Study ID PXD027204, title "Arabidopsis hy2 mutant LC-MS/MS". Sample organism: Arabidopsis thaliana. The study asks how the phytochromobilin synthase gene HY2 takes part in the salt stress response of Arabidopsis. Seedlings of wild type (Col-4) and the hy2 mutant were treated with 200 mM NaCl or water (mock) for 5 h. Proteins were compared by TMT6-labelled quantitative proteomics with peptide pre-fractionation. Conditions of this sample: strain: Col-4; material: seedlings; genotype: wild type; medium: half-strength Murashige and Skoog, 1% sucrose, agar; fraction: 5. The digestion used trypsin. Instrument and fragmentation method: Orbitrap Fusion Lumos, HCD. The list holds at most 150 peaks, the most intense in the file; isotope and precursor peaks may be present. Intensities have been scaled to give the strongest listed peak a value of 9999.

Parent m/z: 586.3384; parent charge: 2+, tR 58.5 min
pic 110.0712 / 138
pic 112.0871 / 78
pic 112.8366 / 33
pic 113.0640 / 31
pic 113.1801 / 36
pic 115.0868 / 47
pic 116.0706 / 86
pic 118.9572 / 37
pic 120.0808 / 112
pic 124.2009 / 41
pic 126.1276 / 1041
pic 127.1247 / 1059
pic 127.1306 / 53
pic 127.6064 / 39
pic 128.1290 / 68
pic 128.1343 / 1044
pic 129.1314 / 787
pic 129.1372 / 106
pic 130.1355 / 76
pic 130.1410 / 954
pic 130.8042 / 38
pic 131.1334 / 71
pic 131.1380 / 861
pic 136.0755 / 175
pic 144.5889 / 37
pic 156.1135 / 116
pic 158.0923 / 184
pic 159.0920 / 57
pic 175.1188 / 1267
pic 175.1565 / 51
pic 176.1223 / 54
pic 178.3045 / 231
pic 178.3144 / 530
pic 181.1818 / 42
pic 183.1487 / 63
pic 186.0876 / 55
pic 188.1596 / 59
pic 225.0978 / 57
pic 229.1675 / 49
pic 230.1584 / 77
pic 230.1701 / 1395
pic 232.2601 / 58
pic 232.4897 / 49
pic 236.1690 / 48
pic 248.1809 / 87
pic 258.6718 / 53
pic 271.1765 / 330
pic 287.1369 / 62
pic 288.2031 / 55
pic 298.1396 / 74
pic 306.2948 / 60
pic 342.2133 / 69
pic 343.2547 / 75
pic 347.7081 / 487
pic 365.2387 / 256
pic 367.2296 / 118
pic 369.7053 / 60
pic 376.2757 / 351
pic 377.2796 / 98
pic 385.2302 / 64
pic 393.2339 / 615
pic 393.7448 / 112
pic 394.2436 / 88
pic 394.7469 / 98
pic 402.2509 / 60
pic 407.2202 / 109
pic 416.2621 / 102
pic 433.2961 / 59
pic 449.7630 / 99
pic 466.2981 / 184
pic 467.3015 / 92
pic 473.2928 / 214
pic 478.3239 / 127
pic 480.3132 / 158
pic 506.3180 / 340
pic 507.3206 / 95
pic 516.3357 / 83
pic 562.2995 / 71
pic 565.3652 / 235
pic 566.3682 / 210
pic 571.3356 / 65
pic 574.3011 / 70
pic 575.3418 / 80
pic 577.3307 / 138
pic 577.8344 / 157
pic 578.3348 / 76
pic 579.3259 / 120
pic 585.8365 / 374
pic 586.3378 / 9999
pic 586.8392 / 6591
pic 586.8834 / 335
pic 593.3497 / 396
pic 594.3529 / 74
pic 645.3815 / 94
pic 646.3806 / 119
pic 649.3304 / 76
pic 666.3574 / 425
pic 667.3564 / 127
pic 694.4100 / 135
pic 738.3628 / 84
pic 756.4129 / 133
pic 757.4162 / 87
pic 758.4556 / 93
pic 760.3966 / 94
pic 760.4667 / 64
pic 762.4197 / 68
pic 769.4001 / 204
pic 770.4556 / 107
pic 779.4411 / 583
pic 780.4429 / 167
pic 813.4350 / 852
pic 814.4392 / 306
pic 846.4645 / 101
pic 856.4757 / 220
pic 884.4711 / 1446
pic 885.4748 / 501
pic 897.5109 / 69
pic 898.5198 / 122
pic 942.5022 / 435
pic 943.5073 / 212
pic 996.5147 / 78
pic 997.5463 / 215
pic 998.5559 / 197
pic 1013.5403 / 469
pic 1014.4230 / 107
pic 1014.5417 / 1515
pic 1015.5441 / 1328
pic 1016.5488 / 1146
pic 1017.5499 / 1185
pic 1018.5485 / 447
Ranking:
1) [+229.1629]-YISYGALR (confidence 0.99)
Formula: C52[13C]4H87N12[15N]O14
Calculated monoisotopic mass: 1170.6600 Da
Error: +1.9 ppm
Bonds covered: 7 of 7
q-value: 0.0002
Order not shown by the fragments: none
Peak labels: y1 = 175.1188; y2 = 288.2031; y4 = 416.2621; y5 = 579.3259; y6 = 666.3574; y7 = 779.4411; b1 = 393.2339; b2 = 506.3180; b3 = 593.3497; b4 = 756.4129; b5 = 813.4350; b6 = 884.4711; y1-NH3 = 158.0923; y2-NH3 = 271.1765; y3-NH3 = 342.2133; y5-NH3 = 562.2995; y6-NH3 = 649.3304; y7-NH3 = 762.4197; b3-H2O = 575.3418; a1 = 365.2387; a2 = 478.3239; a6 = 856.4757; parent-H2O++ = 577.3307; parent++ = 586.3378; imm(R-NH3) = 112.0871; imm(Y) = 136.0755; whole tag = 230.1701; tag reporter = 126.1276; tag reporter = 127.1247; tag reporter = 127.1306; tag reporter = 128.1290; tag reporter = 128.1343; tag reporter = 129.1314; tag reporter = 129.1372; tag reporter = 130.1355; tag reporter = 130.1410; tag reporter = 131.1334; tag reporter = 131.1380; y1 isotope = 176.1223; b2 isotope = 507.3206; parent-H2O++ isotope = 577.8344; parent-H2O++ 2nd isotope = 578.3348; parent++ isotope = 586.8392; b3 isotope = 594.3529; y6 isotope = 667.3564; b4 isotope = 757.4162; y7 isotope = 780.4429; b5 isotope = 814.4392; b6 isotope = 885.4748